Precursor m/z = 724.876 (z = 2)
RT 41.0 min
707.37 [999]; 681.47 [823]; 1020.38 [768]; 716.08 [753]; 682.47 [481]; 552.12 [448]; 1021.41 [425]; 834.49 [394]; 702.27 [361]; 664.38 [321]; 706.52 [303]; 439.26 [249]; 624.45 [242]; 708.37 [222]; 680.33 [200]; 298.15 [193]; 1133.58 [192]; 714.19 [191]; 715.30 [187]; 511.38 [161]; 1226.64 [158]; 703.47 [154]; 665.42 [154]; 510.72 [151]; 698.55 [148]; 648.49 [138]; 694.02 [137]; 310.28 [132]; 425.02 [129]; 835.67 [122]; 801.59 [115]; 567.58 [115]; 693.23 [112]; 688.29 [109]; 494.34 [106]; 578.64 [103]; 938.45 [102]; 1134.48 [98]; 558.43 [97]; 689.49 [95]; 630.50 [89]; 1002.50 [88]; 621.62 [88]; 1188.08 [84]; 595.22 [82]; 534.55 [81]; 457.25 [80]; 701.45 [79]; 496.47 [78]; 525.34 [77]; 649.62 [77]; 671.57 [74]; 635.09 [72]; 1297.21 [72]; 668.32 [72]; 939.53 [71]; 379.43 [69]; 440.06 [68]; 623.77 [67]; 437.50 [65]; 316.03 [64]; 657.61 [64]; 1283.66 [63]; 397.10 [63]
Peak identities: 511.38 y5+, 648.49 y6+ +H, 834.49 y8+ +DA, 1020.38 y9+ +W, 510.72 y9++, 1133.58 y10+ +I, 567.58 y10++, 623.77 y11++ +I, 801.59 b7+, 938.45 b8+ +H, 494.34 y5-NH3+, 701.45 y7-H2O+, 1002.50 y9-H2O+, 298.15 b3-H2O+, 716.08 prec-H2O++, 649.62 y6+ isotope, 835.67 y8+ isotope, 939.53 b8+ isotope, 1021.41 y9+ isotope, 1134.48 y10+ isotope
Leading candidate: TTIIWDAHTGEAK[Label:13C(6)]
Certainty: confident, 99%
Modified residues: a heavy SILAC label on K13
Molecular formula: C58[13C]6H99N17O21
Intensity explained: 35%
Bond coverage: 6 of 12
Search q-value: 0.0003
Neutral mass: 1447.737 Da
Residues the ladder does not order: D6-A7, T9-K13

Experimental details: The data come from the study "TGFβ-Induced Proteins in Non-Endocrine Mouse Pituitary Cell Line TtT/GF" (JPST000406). Derived from Mus musculus. Sample details: strain: TtT/GF; material: cultured cells; silac mix: vehicle (light) and TGFβ (heavy); fraction: fraction 9. The proteins were cleaved with trypsin. The measurements were made on LTQ Orbitrap. Expect fragment mass errors of up to 0.5 m/z.